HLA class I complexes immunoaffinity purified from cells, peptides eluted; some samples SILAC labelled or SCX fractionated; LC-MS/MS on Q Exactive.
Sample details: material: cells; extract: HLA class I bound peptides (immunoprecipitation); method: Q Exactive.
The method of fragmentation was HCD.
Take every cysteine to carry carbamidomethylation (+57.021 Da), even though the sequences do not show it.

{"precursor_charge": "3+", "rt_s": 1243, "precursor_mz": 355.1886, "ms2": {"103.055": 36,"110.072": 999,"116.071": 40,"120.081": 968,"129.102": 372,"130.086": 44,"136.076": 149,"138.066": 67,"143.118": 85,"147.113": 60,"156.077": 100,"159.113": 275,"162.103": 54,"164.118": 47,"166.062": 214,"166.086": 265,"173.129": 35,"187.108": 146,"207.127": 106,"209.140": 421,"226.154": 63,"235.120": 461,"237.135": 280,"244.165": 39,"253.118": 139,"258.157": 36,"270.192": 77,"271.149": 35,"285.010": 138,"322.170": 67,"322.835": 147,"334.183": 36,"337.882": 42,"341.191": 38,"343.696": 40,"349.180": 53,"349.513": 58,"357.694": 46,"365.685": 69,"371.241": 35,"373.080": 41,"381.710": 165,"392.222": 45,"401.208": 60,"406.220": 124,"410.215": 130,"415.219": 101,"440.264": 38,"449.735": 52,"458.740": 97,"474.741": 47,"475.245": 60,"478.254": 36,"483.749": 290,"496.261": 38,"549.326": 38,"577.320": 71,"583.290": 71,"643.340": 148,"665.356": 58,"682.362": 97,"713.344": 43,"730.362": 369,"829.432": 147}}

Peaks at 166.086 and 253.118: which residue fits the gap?
The separation is 87.032, consistent with serine (S) at residue mass 87.032.

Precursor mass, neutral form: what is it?
Neutral mass = 3 × (m/z − 1.00728) = 1062.544 Da.

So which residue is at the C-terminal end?
The residue is phenylalanine (F).

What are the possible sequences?
PHVSPRHSF
Estimated confidence: very strong
Also possible: none

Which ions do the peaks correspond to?
m/z 110.072: Imm-H
m/z 120.081: Imm-F
m/z 159.113: int VS-CO
m/z 166.086: y1
m/z 187.108: int VS
m/z 207.127: a2
m/z 209.140: int HV-CO
m/z 235.120: b2
m/z 237.135: int HV
m/z 253.118: y2
m/z 322.170: y5++
m/z 322.835: y8+++
m/z 334.183: b3
m/z 341.191: int SPR
m/z 349.180: precursor-H2O+++
m/z 349.513: precursor-NH3+++
m/z 365.685: y6++
m/z 406.220: b7++
m/z 415.219: y7++
m/z 440.264: int VSPR
m/z 449.735: b8++
m/z 474.741: y8-H2O++
m/z 478.254: int SPRH
m/z 483.749: y8++
m/z 730.362: y6
m/z 829.432: y7